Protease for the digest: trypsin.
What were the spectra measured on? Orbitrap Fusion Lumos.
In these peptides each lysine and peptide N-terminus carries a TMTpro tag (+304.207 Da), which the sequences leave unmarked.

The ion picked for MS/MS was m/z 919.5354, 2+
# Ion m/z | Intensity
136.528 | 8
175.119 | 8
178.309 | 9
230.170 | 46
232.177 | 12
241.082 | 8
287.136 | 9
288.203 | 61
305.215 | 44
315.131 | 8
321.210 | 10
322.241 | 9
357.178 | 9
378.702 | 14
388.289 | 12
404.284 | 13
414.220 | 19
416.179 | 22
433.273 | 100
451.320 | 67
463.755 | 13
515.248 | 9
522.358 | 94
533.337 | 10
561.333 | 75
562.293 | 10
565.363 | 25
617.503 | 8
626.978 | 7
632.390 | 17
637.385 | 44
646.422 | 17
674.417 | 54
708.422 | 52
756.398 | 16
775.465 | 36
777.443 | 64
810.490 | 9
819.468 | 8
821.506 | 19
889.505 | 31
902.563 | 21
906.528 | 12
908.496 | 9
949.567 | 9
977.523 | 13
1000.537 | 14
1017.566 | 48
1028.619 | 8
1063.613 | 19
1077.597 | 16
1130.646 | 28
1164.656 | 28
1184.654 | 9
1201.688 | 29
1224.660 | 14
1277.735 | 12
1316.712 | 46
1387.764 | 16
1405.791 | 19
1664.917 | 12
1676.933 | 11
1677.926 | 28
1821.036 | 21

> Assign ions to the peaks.
305.22 = whole tag, 433.27 = b(1)+, 451.32 = y(1)+, 522.36 = y(2)+, 533.34 = a(2)+, 561.33 = b(2)+, 637.39 = y(3)+, 646.42 = a(3)+, 674.42 = b(3)+, 708.42 = y(4)+, 775.47 = b(4)+, 821.51 = y(5)+, 889.51 = b(5)+, 949.57 = y(6)+, 1000.54 = b(6)-NH3+, 1017.57 = b(6)+, 1063.61 = y(7)+, 1130.65 = b(7)+, 1164.66 = y(8)+, 1184.65 = b(8)-NH3+, 1201.69 = b(8)+, 1277.74 = y(9)+, 1316.71 = b(9)+, 1387.76 = b(10)+, 1405.79 = y(10)+

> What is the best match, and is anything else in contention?
1. QQLTNQLADAK (99%)

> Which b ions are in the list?
b1, b2, b3, b4, b5, b6, b7, b8, b9 and b10.

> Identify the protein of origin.
Protein Shroom4 (Shroom4, Q1W617), residues 1394 to 1404.

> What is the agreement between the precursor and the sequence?
The error is +0.4 ppm, given a calculated m/z of 919.5350.